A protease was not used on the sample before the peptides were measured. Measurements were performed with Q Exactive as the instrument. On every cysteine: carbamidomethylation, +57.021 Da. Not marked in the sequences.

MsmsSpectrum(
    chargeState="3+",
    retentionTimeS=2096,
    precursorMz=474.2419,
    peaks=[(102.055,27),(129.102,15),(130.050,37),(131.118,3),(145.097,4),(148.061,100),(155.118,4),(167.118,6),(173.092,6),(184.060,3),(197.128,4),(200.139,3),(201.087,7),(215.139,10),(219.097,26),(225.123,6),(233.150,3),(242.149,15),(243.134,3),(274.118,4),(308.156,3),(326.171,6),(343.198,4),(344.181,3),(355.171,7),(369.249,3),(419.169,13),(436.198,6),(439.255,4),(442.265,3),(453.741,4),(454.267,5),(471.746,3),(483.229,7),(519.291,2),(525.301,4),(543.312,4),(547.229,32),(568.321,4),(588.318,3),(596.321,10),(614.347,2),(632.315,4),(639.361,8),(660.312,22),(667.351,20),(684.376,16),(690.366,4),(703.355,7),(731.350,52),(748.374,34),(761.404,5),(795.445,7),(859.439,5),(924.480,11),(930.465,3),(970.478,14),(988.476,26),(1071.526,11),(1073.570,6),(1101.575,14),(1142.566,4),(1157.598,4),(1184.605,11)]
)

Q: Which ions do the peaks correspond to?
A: y1 +E at 148.061, y2 +A at 219.097, y6 at 690.366, y7 +A at 761.404, b3 +RM[Oxidation]D at 419.169, b4 +Q at 547.229, b4++ at 274.118, b5 +L at 660.312, b6 +A at 731.350, b7 +K at 859.439, b9 +EL at 1101.575, y1-H2O at 130.050, y2-H2O at 201.087, b3-CH4SO at 355.171, b4-CH4SO at 483.229, b6-CH4SO at 667.351, b7-CH4SO at 795.445, b8-H2O at 970.478, b10-H2O at 1184.605, a5 at 632.315, a6 at 703.355, a9 at 1073.570, int TA-CO at 145.097, int TA at 173.092, int LT-H2O at 197.128, int AK at 200.139, int LT at 215.139, int EL-H2O at 225.123, int QL at 242.149, int EL at 243.134, int ELT-H2O at 326.171, int ELT at 344.181, int LAKE at 442.265, E immonium at 102.055

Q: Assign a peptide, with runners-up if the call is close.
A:
  RM[Oxidation]DQLAKELTAE	99%

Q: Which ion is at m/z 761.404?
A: m/z 761.404, ion y7, the last 7 residues (AKELTAE), charge 1+.

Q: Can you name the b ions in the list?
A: b3, b4, b5, b6, b7 and b9.